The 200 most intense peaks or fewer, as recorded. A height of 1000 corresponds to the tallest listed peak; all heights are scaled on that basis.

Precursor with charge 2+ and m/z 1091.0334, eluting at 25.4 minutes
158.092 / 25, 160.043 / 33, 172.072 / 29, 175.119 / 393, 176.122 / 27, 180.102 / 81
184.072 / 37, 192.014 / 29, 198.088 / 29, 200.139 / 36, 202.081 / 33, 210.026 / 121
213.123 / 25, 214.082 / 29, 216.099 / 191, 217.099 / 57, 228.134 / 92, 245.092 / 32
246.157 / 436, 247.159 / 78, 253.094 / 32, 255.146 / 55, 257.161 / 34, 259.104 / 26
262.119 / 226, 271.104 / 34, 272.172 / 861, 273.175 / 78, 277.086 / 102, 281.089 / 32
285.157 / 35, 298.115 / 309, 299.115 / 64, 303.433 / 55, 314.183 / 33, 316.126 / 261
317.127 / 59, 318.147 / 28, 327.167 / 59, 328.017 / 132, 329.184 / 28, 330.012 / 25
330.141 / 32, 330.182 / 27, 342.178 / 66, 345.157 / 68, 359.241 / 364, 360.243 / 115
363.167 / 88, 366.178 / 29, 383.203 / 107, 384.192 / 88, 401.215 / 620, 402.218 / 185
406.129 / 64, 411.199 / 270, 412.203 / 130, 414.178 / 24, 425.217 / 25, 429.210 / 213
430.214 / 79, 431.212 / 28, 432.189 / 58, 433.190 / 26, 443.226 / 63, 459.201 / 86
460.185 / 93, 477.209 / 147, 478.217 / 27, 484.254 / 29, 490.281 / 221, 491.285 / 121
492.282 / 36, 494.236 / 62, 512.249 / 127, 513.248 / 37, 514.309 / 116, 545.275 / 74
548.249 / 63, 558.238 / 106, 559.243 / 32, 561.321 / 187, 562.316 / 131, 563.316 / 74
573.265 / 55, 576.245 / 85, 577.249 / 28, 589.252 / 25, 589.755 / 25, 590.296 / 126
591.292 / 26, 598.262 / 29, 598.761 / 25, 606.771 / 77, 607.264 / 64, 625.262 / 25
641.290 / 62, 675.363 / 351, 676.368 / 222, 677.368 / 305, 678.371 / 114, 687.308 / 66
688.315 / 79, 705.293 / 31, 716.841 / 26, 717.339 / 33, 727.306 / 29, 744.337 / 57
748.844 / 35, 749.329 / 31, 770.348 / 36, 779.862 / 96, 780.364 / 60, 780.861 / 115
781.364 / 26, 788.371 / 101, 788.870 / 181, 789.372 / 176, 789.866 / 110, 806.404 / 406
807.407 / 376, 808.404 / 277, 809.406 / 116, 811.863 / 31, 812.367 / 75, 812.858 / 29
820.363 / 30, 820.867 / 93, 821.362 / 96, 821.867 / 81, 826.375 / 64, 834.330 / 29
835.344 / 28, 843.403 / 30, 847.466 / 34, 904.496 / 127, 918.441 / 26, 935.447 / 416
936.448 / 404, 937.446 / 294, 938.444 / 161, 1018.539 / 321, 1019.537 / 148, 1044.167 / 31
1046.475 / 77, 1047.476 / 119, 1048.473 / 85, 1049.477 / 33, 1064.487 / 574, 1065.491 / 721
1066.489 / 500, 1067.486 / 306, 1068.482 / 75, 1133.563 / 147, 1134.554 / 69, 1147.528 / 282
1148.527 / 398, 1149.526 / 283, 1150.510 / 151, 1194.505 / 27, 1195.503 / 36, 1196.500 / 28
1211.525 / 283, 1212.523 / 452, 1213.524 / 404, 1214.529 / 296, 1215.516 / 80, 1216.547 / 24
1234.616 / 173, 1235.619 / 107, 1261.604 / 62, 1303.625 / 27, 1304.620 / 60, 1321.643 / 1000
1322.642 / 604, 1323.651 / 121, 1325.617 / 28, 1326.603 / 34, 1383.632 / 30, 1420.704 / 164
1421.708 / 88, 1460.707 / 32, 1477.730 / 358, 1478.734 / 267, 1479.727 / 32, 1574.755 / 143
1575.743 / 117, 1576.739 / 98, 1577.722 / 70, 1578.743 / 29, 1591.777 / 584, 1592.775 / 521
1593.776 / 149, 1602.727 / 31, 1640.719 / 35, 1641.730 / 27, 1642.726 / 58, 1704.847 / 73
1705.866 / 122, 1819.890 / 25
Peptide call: FNTNINGVSTDNGGLYIEPR (almost certain, 99%)
Modifications: none; Formula: C94H145N27O33; Monoisotopic mass: 2180.0498 Da; Precursor mass error: +1.1 ppm; Explained intensity: 36%; Cleavages seen: 16 of 19; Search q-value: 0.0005; Measured neutral mass: 2180.052 Da; Stretches of unproven order: F1-N2, G14-L15, Y16-I17
Peak labels: y1 175.119, y2 272.172, y3 401.215, y5 677.368, y7 847.466, y8 904.496, y9 1018.539, y10 1133.563, y11 1234.616, y12 1321.643, y13 1420.704, y14 1477.730, y15 1591.777, y16 1704.847, b2 262.119, b3 363.167, b4 477.209, b5 590.296, y1-NH3 158.092, y2-NH3 255.146, y3-H2O 383.203, y3-NH3 384.192, y12-H2O 1303.625, y12-NH3 1304.620, y14-NH3 1460.707, y15-NH3 1574.755, b2-NH3 245.092, b3-H2O 345.157, b4-H2O 459.201, b4-NH3 460.185, b5-NH3 573.265, b6-NH3 687.308, b7-NH3 744.337, b8-NH3 843.403, internal-GGL 228.134, internal-ING 285.157, internal-TNI 329.184, internal-NTN 330.141, internal-NIN 342.178, internal-NTNI 443.226, y1 isotope 176.122, y2 isotope 273.175, y3 isotope 402.218, b4 isotope 478.217, y5 isotope 678.371, y9 isotope 1019.537, y11 isotope 1235.619, y12 isotope 1322.642, y12 2nd isotope 1323.651, y13 isotope 1421.708, y14 isotope 1478.734, y14 2nd isotope 1479.727, y15 isotope 1592.775, y15 2nd isotope 1593.776

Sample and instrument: The proteins had been digested by trypsin. Fragmentation: HCD; instrument: Q Exactive HF.